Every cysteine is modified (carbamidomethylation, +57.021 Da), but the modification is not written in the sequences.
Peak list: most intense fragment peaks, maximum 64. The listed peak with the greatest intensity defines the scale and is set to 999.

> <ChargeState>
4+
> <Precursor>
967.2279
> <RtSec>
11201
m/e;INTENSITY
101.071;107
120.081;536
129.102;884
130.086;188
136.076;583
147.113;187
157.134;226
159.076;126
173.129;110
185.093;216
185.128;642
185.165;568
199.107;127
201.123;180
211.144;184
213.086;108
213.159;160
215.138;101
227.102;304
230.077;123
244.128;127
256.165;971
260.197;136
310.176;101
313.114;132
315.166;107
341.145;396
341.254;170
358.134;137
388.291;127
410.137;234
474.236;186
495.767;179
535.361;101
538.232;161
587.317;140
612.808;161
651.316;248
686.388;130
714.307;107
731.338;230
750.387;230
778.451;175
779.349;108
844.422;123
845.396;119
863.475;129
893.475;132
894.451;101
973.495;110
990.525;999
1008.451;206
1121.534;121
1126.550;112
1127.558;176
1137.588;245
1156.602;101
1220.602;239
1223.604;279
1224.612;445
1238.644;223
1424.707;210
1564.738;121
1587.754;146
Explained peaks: y1 +K (147.113) | y2 +L (260.197) | y3 +K (388.291) | y4 +F (535.361) | y6 +EN (778.451) | y7 +D (893.475) | y8 +P (990.525) | y8^2 (495.767) | y9 +F (1137.588) | y10 +T (1238.644) | y12 +GE (1424.707) | y13 +Y (1587.754) | y15^2 +SI (894.451) | b2 +VI (213.159) | b3 +K (341.254) | b6 +DFM[+15.9949] (750.387) | b7 +I (863.475) | b11 (1220.602) | y1-H2O (129.102) | y1-NH3 (130.086) | y8-NH3 (973.495) | b6-CH4SO (686.388) | b11-CH4SO (1156.602) | a2 (185.165) | internal TG (159.076) | internal SI-CO (173.129) | internal PD-CO (185.093) | internal SI (201.123) | internal PD (213.086) | internal IT (215.138) | internal GGD (230.077) | internal KD (244.128) | internal TGGV (315.166) | internal QGGD (358.134) | internal DFM[+15.9949] (410.137) | internal KDFM[+15.9949] (538.232) | internal PDENFK (731.338) | Q immonium (101.071) | F immonium (120.081) | Y immonium (136.076)
Leading candidate: VIKDFM[+15.9949]IQGGDITTGDGTGGVSIYGETFPDENFKLK
Est. probability: 0.90
Modified residues: oxidation on M6
Monoisotopic mass: 3864.8768 Da
Mass error: +1.5 ppm
Share of listed intensity explained: 61%
Bond coverage: 17 of 35
Protein match: Peptidyl-prolyl cis-trans isomerase C (PPIC, P45877)
Organism: Homo sapiens
Order not fixed by the main ion series: V1-I2, D4-M6, Q8-D11, I12-V21, S22-I23, G25-E26, E31-N32

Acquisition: Sample from Homo sapiens. Sample conditions: material: primary fibroblasts; treatment: untreated control; extract: cytoplasmic fraction; method: LC-MS/MS data-dependent, Q Exactive, label-free. The digesting enzyme was trypsin. Acquired with HCD fragmentation.